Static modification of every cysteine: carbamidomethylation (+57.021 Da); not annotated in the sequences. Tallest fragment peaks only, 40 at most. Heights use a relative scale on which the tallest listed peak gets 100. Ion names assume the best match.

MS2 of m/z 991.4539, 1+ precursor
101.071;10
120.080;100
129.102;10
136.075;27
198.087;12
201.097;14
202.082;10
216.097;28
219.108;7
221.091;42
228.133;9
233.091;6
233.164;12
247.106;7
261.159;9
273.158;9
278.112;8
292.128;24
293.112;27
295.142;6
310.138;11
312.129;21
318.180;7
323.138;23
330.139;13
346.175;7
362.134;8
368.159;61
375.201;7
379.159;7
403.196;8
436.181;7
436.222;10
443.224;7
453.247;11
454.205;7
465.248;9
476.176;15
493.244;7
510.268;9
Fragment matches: y2 310.138, b2 221.091, b3 368.159, y2-H2O 292.128, y3-H2O 379.159, y4-H2O 436.181, internal-GGS 202.082, internal-LGG 228.133, internal-GFL 318.180, internal-GGSQ 330.139, internal-GFLG 375.201, imm(Q) 101.071, imm(F) 120.080, imm(Y) 136.075
Best hit: YGFLGGSQY (90%)
Mods: none
Elemental formula: C47H62N10O14
Precursor mass error: +1.9 ppm
Explained intensity: 53%
Backbone bonds with an ion: 3 of 8
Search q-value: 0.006

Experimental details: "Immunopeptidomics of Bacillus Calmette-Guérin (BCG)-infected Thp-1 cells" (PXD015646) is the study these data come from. Experimental condition: organism: Homo sapiens infected with Mycobacterium bovis BCG; strain: THP-1; material: macrophage-like cells (PMA-differentiated); treatment: infection with BCG-GFP; extract: HLA class I-bound peptides (W6/32 immunoprecipitation); fraction: pooled even HPLC fractions. Measurement was carried out with no protease digestion. Measured on Orbitrap Fusion Lumos.